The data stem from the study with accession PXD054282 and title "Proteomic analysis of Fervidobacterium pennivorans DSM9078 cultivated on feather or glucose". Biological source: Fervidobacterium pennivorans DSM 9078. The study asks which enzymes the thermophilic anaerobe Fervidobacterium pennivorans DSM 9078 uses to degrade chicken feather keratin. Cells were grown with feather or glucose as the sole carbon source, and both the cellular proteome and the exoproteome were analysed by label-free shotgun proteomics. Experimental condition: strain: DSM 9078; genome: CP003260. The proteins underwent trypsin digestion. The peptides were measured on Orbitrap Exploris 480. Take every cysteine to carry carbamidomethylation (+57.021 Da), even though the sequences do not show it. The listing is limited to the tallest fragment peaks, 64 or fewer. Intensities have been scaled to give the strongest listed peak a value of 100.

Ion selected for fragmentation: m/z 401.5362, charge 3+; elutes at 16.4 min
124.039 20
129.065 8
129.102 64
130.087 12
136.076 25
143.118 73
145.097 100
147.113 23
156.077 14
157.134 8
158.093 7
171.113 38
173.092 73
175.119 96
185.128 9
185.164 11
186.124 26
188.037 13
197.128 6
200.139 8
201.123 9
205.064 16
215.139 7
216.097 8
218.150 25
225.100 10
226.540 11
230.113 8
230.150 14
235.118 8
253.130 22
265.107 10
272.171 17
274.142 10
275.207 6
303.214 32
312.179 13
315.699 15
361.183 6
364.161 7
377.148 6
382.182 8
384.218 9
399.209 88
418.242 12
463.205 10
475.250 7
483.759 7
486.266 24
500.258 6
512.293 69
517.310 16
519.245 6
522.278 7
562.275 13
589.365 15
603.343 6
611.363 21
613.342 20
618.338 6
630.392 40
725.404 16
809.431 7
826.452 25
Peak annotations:
- y1 +R, 175.119
- y2 +H, 312.179
- y3 +S, 399.209
- y4 +I, 512.293
- y5 +V, 611.363
- y6 +N, 725.404
- y7 +T, 826.452
- b2 +TA, 173.092
- b3 +G, 230.113
- b4 +M(ox), 377.148
- y1-NH3, 158.093
- y3-NH3, 382.182
- y7-NH3, 809.431
- a2, 145.097
- internal AG, 129.065
- internal IS, 201.123
- internal GM(ox), 205.064
- internal TN, 216.097
- internal SH, 225.100
Possible identities: {"TAGM(ox)TNVISHR": "99%"}
Mods: oxidation on M4
Formula: C48H83N17O17S
Precursor mass error: -0.5 ppm
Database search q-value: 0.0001
From protein: Enolase (eno, H9UEN1)
Protein positions: 359-369
Protein's organism: Fervidobacterium pennivorans
Precursor neutral mass: 1201.587 Da